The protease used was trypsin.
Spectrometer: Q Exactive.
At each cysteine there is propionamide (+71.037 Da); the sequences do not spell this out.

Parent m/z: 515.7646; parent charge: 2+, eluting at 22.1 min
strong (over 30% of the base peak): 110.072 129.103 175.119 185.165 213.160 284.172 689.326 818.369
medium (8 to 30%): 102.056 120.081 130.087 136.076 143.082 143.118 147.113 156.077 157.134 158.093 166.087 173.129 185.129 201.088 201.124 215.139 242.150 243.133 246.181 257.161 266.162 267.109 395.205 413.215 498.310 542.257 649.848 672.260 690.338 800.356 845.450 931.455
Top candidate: VLEFEEHK
Match confidence: almost certain
PTMs: none | Error: +1.5 ppm | Precursor neutral mass: 1029.515 Da | Order taken from the database: none
Fragment assignments: 147.113 [y1+]; 284.172 [y2+]; 413.215 [y3+]; 542.257 [y4+]; 689.326 [y5+]; 818.369 [y6+]; 931.455 [y7+]; 213.160 [b2+]; 129.103 [y1-H2O+]; 130.087 [y1-NH3+]; 266.162 [y2-H2O+]; 395.205 [y3-H2O+]; 800.356 [y6-H2O+]; 185.165 [a2+]; 215.139 [int LE-CO]; 243.133 [int LE]; 267.109 [int EH]; 102.056 [Imm-E]; 110.072 [Imm-H]; 120.081 [Imm-F]